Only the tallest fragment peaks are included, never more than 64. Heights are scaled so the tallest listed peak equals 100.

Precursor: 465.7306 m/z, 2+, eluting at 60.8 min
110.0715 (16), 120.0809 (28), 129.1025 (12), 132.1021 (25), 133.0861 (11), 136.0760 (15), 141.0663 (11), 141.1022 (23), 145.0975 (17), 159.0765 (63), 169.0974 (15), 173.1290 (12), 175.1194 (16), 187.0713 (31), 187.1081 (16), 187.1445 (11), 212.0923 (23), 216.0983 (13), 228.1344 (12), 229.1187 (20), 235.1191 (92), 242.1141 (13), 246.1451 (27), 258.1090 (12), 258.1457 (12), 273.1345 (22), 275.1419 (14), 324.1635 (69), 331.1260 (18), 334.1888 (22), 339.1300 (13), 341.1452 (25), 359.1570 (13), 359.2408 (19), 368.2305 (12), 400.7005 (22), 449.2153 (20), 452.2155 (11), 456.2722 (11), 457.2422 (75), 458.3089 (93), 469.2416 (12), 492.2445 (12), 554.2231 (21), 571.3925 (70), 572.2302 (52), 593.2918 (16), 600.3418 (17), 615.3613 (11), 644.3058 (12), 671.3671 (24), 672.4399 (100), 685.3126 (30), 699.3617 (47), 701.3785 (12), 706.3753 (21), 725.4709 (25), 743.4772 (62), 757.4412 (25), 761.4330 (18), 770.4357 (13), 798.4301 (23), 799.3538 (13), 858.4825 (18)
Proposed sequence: SQDPGSINL
Est. probability: 0.90
Monoisotopic mass: 929.4454 Da; Explained intensity: 15%; Bond coverage: 5 of 8; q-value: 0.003; Protein match: Hephaestin (HEPH, Q9BQS7); Precursor neutral mass: 929.447 Da; Order not shown by the fragments: S1-Q2, P4-S6
Identified fragments: {"y1": 132.1021, "b2": 216.0983, "y2-H2O": 228.1344, "y2-NH3": 229.1187, "y2": 246.1451, "b3": 331.1260, "b6-H2O": 554.2231, "b6": 572.2302, "y6": 600.3418, "b7": 685.3126, "b8": 799.3538}

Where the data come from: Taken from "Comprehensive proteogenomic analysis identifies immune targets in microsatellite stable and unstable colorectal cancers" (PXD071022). organism=Homo sapiens. Sample conditions: material: primary tumor tissue (colon); clinical group: colorectal adenocarcinoma; extract: HLA class I peptides (W6/32 immunoprecipitation). Which protease was used? None; the peptides were measured undigested. Data were collected on Orbitrap Ascend.